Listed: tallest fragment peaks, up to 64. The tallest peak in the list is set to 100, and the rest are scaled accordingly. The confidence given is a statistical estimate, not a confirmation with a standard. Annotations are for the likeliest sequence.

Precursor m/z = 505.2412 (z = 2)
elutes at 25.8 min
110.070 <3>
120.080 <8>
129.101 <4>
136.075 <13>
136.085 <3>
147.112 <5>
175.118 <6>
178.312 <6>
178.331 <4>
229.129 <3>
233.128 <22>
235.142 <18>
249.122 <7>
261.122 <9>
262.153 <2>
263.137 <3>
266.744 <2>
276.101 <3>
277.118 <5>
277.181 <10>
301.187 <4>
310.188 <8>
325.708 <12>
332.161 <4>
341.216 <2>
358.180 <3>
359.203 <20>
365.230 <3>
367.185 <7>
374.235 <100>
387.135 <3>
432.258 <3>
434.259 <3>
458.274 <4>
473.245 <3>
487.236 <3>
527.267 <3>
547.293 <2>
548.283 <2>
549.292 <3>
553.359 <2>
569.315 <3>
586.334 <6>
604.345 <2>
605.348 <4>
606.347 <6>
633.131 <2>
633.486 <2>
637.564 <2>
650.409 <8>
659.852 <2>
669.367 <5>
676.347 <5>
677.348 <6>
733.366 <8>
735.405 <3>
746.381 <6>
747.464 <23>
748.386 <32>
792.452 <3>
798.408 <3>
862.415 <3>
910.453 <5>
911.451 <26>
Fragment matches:
175.118 y1
262.153 y2
359.203 y3
458.274 y4
586.334 y5
733.366 y6
367.185 y6^2
862.415 y7
277.118 b2
569.315 y5-NH3
669.367 y6-CH4SO
358.180 y6-H2O^2
798.408 y7-CH4SO
249.122 a2
473.245 p-CH4SO^2
120.080 immonium F
Plausible peptides:
1) FEM(ox)QVPSR (0.99)
Modified residues: oxidation on M3; Chemical formula: C43H68N12O14S; Monoisotopic mass: 1008.4699 Da; Precursor mass error: -2.0 ppm; Intensity explained: 19%; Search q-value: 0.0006; Measured neutral mass: 1008.468 Da; Residues whose order the peaks leave open: none

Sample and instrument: The study's record names Yarrowia lipolytica and Rhodotorula toruloides. Experimental condition: strain: IFO0880; material: cells; method: label-free data-dependent acquisition, Orbitrap Fusion Lumos. Proteins were digested with trypsin. Fragmentation was carried out by HCD.